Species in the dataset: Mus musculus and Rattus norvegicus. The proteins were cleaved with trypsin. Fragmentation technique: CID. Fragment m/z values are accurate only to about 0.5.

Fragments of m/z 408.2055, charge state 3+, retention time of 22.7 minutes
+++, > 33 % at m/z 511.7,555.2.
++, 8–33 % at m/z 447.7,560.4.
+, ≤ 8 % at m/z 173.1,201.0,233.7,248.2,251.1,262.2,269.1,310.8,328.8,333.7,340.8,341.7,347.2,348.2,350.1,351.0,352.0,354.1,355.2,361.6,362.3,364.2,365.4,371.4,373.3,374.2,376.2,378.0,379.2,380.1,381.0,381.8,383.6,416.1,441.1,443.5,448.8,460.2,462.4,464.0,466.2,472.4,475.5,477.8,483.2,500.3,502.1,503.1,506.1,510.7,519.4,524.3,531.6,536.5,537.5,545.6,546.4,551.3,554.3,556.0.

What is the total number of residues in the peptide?
The peptide is 11 residues long.

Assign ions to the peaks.
y(4) 554.3; y(7)(2+) 447.7; y(9)(2+) 511.7; y(10)(2+) 555.2; b(2) 201.0

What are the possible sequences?
ISGAPDKYESR
Assignment confidence: secure